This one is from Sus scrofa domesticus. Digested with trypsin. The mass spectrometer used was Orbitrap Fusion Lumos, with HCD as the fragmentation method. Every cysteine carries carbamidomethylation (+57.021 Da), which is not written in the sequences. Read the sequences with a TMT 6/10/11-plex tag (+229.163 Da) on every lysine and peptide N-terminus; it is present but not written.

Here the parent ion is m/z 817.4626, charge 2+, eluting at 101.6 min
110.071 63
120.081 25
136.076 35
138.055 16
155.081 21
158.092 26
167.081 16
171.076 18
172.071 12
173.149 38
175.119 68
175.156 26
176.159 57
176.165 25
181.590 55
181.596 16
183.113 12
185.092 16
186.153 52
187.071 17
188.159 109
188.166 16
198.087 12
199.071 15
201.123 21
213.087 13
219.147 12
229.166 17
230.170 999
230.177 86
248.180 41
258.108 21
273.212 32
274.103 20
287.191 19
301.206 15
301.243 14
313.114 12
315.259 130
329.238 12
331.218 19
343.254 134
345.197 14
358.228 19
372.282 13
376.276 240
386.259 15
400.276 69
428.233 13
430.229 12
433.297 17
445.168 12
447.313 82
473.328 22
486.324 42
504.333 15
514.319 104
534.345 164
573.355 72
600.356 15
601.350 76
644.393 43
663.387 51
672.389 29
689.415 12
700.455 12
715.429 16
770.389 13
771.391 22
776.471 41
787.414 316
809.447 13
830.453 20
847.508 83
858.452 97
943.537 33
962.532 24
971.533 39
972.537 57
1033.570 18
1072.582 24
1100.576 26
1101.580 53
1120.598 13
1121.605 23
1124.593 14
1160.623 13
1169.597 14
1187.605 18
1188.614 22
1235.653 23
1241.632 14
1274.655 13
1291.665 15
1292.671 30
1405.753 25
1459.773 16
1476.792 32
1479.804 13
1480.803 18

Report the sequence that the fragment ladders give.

The precursor ion (m/z 817.4626, charge 2+) has a neutral mass of 1632.911 Da.

y series, C-terminal residue first, counted from water plus a proton (19.018):
y1 376.276: +357.258 = K(+229.16)
y2 447.313: +71.037 = A
y3 534.345: +87.032 = S
y4 663.387: +129.042 = E
y5 776.471: +113.084 = L/I
y6 847.508: +71.037 = A
y7 962.532: +115.024 = D
y8 1033.570: +71.038 = A
y9 1120.598: +87.028 = S
y11 1291.665: +171.067 = a gap consistent with G + N
Gap between the last y ion and the whole peptide (MH+): 342.25 = L/I with the terminal +229.16

Here is the b series, read from the N-terminus and starting from a proton (1.007):
b1 343.254: +342.247 = L/I with the terminal +229.16
b2 400.276: +57.022 = G
b3 514.319: +114.043 = N
b4 601.350: +87.031 = S
b5 672.389: +71.039 = A
b6 787.414: +115.025 = D
b7 858.452: +71.038 = A
b8 971.533: +113.081 = L/I
b9 1100.576: +129.043 = E
b10 1187.605: +87.029 = S
From the last b ion to the whole peptide (MH+, less water): 428.30 = a gap consistent with A + K(+229.16)

The peptide assignment is LGNSADALESAK, for which the calculated mass is 1632.909 Da. Note that the steps do not separate L from I.

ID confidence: 99%
Fragment annotation: 376.28: y(1), 447.31: y(2), 534.35: y(3), 663.39: y(4), 776.47: y(5), 847.51: y(6), 962.53: y(7), 1033.57: y(8), 1120.60: y(9), 1291.67: y(11), 343.25: b(1), 400.28: b(2), 514.32: b(3), 601.35: b(4), 672.39: b(5), 787.41: b(6), 858.45: b(7), 971.53: b(8), 1100.58: b(9), 1187.61: b(10), 770.39: b(6)-NH3, 1169.60: b(10)-H2O, 1241.63: b(11)-NH3, 315.26: a(1), 372.28: a(2), 486.32: a(3), 573.36: a(4), 644.39: a(5), 830.45: a(7), 943.54: a(8), 1072.58: a(9), 258.11: int. ADA, 274.10: int. SAD, 230.17: intact tag, 1188.61: b(10) M+1